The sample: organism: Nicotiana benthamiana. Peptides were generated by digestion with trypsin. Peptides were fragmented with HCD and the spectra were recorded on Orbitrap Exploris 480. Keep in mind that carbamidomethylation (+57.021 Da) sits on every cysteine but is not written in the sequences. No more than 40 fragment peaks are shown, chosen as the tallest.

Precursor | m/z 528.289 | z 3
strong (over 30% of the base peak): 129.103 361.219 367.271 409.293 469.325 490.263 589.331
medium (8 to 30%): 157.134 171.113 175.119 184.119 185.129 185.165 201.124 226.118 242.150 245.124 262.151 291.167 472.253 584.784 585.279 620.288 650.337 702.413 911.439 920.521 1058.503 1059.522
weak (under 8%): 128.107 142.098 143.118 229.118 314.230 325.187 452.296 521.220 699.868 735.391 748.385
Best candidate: LAVLQFYKVDDSGK
Confidence: 99%
Next best: nothing close
Monoisotopic mass: 1581.8403 Da
Share of listed intensity explained: 31%
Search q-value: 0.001
Order not fixed by the main ion series: L4-Q5, S12-K14
Identified fragments: b10(2+) = 589.331 | y1-H2O = 129.103 | a2 = 157.134 | b2 = 185.129 | y9 = 1058.503 | y10-NH3(2+) = 585.279 | y8 = 911.439 | y10-H2O(2+) = 584.784 | y11(2+) = 650.337 | y6 = 620.288 | y3 = 291.167 | y7 = 748.385 | y5 = 521.220 | y12(2+) = 699.868 | y13(2+) = 735.391